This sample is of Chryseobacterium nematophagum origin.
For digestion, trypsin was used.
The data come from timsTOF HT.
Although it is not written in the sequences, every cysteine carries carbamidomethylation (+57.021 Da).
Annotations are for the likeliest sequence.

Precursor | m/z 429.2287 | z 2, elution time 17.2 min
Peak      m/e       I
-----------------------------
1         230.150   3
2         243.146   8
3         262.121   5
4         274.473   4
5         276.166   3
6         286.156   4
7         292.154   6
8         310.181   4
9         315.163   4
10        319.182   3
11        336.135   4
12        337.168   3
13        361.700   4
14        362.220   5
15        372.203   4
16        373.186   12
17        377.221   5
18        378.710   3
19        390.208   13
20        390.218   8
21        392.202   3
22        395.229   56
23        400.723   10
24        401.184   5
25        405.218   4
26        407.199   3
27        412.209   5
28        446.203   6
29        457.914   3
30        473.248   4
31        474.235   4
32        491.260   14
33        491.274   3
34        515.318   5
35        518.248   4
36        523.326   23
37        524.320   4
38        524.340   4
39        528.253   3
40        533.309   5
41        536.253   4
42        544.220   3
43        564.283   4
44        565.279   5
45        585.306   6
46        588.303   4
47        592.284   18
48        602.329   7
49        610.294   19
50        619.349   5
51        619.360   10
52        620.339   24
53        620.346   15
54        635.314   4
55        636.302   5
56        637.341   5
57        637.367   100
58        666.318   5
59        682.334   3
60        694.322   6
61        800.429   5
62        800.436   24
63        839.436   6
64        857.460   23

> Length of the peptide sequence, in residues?
Its length is 7 residues.

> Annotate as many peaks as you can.
230.150 is y2-H2O; 243.146 is internal NK; 310.181 is y5-H2O++; 319.182 is y5++; 377.221 is y3-H2O; 392.202 is y6-NH3++; 395.229 is y3; 400.723 is y6++; 446.203 is b4-NH3; 491.260 is internal NKFT; 523.326 is y4; 592.284 is b5-H2O; 610.294 is b5; 619.360 is y5-H2O; 620.339 is y5-NH3; 637.367 is y5; 694.322 is b6-NH3; 800.429 is y6

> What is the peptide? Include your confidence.
GYNKFTK - near certain

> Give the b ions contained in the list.
b5.

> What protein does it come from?
Porin family protein (D1631_11700, A0A3M7TJU4), residues 82 to 88; number of other genes with the same peptide: 1.

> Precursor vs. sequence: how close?
The m/z should be 429.2294 in theory, so the error is -1.7 ppm.

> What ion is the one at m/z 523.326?
m/z 523.326 is identified as y4, representing the last 4 residues (KFTK), charge 1+.